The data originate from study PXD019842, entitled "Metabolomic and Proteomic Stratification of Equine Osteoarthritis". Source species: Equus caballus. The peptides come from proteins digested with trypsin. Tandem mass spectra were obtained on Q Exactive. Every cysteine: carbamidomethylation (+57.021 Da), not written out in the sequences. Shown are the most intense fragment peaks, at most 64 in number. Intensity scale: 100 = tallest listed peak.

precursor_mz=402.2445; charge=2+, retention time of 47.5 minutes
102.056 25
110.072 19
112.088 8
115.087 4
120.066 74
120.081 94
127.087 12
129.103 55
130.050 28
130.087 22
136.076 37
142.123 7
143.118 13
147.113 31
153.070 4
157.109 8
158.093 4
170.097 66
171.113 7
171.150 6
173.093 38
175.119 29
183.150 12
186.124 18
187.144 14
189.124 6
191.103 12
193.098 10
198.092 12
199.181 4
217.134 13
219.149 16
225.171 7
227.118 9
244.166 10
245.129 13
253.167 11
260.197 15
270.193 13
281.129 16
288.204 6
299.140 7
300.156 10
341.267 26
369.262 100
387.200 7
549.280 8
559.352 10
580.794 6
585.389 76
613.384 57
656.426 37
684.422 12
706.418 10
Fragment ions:
102.056,y1-18
112.088,imm. R-17
120.066,y1
120.081,imm. F
173.093,y2-18
191.103,y2
253.167,b2-17
270.193,b2
341.267,a3
369.262,b3
585.389,a5
613.384,b5
656.426,a6
684.422,b6
ID: RLVPFAT
Match probability: 90%
PTMs: none
Elemental formula: C38H62N10O9
Calculated mass: 802.4701 Da
Error: +5.4 ppm
Share of listed intensity explained: 50%
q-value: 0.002
Observed mass: 802.474 Da
Stretches of unproven order: R1-L2, P4-F5